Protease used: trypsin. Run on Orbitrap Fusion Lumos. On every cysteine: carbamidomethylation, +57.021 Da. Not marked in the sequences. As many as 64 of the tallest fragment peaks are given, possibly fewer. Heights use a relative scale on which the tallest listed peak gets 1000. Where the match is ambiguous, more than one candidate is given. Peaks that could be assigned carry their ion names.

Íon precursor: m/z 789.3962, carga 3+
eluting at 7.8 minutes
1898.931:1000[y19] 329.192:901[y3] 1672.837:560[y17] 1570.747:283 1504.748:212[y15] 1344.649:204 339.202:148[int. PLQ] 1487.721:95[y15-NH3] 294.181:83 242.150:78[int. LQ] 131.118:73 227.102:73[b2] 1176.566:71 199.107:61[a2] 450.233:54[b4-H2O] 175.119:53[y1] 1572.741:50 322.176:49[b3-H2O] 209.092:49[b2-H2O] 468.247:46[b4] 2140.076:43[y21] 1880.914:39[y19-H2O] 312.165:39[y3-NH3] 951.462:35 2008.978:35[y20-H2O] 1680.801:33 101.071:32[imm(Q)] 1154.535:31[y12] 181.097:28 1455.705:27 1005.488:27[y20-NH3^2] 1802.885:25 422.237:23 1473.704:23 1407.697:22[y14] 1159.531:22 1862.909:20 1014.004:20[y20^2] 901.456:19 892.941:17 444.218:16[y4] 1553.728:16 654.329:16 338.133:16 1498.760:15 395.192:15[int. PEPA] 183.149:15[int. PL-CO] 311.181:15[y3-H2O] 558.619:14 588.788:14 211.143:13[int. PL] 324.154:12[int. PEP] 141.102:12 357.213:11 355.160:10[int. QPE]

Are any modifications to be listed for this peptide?
No reportable modification.

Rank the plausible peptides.
EPLQPEPAPPRPSGPATAEDPGR - 0.99

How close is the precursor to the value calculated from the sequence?
With a calculated m/z of 789.3960, the error comes to +0.2 ppm.